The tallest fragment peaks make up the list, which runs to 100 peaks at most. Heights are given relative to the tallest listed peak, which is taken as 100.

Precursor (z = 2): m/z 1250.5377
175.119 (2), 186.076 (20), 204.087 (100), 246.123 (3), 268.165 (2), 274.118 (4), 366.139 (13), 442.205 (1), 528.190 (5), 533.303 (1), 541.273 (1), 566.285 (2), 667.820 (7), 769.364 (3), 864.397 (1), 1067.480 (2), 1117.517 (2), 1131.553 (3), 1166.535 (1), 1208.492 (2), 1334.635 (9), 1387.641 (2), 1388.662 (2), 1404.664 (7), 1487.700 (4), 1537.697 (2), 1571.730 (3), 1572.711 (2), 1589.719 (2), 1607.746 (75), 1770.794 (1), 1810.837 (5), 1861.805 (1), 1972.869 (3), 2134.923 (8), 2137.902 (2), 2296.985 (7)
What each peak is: 175.119 y1, 533.303 y5, 864.397 y8, 1131.553 y11, 566.285 y11++, 274.118 b2, 442.205 b4, 541.273 b5, 246.123 a2, 186.076 ox HexNAc-H2O, 204.087 ox HexNAc, 366.139 ox HexHexNAc, 528.190 ox Hex2HexNAc, 1404.664 Y0, 1607.746 Y1, 1810.837 Y2, 1972.869 Y3, 2134.923 Y4, 2296.985 Y5, 268.165 int(PAV)
Sequences that fit:
#1 SWPAVGN[+1095.3966]C[+57.0215]SSALR, probable, 90%
Elemental formula: C101H162N22O49S
Cleavages seen: 5 of 12
Source protein: Hemopexin (HPX, P02790)
Species: Homo sapiens

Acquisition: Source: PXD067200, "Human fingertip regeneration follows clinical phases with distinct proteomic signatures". Sample source (organism): Homo sapiens. Sample details: material: wound fluid; clinical group: fingertip amputation wound; treatment: silicone finger cap. Protein digestion was performed with trypsin. Acquired on Q Exactive HF.